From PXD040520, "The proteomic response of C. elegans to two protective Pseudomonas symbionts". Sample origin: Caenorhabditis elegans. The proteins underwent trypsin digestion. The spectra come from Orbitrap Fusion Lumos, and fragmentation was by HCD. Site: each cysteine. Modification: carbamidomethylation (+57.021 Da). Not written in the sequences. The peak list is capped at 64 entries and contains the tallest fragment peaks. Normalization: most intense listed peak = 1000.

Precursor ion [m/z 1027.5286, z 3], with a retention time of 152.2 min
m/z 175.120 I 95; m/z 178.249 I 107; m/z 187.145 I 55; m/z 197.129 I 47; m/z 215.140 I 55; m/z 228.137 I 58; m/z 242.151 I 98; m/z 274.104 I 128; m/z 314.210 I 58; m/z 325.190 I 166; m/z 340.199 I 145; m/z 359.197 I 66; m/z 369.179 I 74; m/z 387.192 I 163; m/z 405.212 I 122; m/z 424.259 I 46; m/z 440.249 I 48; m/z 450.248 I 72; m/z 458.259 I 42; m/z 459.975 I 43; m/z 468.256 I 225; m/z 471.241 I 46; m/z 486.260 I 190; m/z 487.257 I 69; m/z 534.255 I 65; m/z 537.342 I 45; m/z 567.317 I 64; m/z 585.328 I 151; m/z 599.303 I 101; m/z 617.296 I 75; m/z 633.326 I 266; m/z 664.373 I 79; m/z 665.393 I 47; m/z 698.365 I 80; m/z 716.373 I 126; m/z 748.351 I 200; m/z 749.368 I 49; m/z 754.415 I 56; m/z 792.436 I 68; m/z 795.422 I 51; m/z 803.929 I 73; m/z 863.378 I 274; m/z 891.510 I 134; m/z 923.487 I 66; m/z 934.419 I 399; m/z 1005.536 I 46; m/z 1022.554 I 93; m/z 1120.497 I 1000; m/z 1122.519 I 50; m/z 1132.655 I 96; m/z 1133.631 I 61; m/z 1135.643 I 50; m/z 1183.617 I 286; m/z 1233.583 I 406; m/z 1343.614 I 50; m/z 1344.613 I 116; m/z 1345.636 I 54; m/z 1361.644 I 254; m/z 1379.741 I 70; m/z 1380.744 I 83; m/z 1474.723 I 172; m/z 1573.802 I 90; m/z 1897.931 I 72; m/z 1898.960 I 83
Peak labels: 175.120 [y1]; 187.145 [internal-TL-CO]; 197.129 [internal-PV]; 215.140 [internal-TL]; 228.137 [internal-VQ]; 242.151 [internal-LQ]; 274.104 [b3]; 314.210 [internal-TLV]; 325.190 [internal-QPV]; 340.199 [internal-PNK]; 359.197 [a4]; 369.179 [b4-H2O]; 387.192 [b4]; 405.212 [y3]; 424.259 [internal-PVQV]; 468.256 [internal-PNKQ]; 471.241 [internal-MPNK]; 486.260 [b5]; 534.255 [y4]; 537.342 [internal-PVQVL]; 567.317 [b6-H2O]; 585.328 [b6]; 617.296 [y10(2+)]; 633.326 [y5]; 698.365 [b7-H2O]; 716.373 [b7]; 748.351 [y6]; 754.415 [b14(2+)]; 795.422 [b8-H2O]; 803.929 [b15(2+)]; 863.378 [y7]; 934.419 [y8]; 1120.497 [y9]; 1183.617 [b11]; 1233.583 [y10]; 1343.614 [y11-H2O]; 1344.613 [y11-NH3]; 1361.644 [y11]; 1379.741 [b13]; 1380.744 [b13 isotope]; 1474.723 [y12]; 1573.802 [y13]
Candidate peptides: {"GDTLVVMPNKQPVQVLQIWADDVETER": 0.99}
Modifications: none | Formula: C135H218N36O44S | Explained intensity: 80% | Bond coverage: 19 of 26 | From protein: Tr-type G domain-containing protein (erfa-3, O45622) | Location: 367-393 | Order taken from the database: G1-T3, P8-Q11, P12-V13, T25-E26